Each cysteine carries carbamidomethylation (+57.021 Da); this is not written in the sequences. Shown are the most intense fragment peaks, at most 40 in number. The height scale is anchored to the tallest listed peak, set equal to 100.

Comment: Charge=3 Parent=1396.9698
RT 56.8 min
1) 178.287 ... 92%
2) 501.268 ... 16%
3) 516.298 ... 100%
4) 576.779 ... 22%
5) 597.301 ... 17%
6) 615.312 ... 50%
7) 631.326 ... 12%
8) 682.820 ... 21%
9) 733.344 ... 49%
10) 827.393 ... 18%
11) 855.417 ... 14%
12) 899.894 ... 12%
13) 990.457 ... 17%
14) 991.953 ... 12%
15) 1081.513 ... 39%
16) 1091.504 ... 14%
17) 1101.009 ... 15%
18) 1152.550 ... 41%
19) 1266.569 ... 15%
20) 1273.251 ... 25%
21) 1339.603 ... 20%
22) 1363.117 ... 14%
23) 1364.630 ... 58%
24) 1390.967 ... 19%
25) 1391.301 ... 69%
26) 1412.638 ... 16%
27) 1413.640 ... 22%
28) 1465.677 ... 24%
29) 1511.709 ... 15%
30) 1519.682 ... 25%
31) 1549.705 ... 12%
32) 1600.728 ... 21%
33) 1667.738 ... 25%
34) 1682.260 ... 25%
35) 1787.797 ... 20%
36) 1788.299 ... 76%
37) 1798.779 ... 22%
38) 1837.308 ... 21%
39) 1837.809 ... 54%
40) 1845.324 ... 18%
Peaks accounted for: 501.268 -> b5 | 516.298 -> y4 | 576.779 -> y10++ | 597.301 -> b6-H2O | 615.312 -> b6 | 631.326 -> y5 | 682.820 -> y12++ | 733.344 -> y13++ | 827.393 -> b8 | 855.417 -> y7 | 899.894 -> y16++ | 990.457 -> b9 | 991.953 -> y18++ | 1081.513 -> y9 | 1091.504 -> b10 | 1101.009 -> y20++ | 1152.550 -> y10 | 1339.603 -> y24++ | 1364.630 -> y12 | 1390.967 -> precursor-H2O+++ | 1391.301 -> precursor-NH3+++ | 1412.638 -> b13 | 1413.640 -> b13 isotope | 1465.677 -> y13 | 1511.709 -> b14 | 1549.705 -> y28++ | 1667.738 -> y15 | 1787.797 -> y32++ | 1788.299 -> y32++ isotope | 1798.779 -> y16 | 1837.308 -> b34++ | 1837.809 -> b34++ isotope
Top candidate: VTGDKNPDYTGTYVFTNDFAALMSDTPDAPESHDPLMR (90%)
Modifications: none
Calculated mass: 4187.8728 Da
Precursor error: +3.5 ppm
Protein match: Galactose-1-phosphate uridylyltransferase (galT, P09148)
Species: Escherichia coli
Residues the ladder does not order: V1-K5, P7-D8, G11-Y13, F15-D18, F19-A20, A21-L22, S24-D25, P27-D28, P30-E31, S32-H33, P35-R38

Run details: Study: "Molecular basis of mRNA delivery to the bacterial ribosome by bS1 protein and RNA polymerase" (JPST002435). Organism: Escherichia coli. Conditions of this sample: fraction: peptide SEC fraction 5. Protease: trypsin. Fragmentation was carried out by HCD, with Orbitrap Fusion Lumos as the instrument.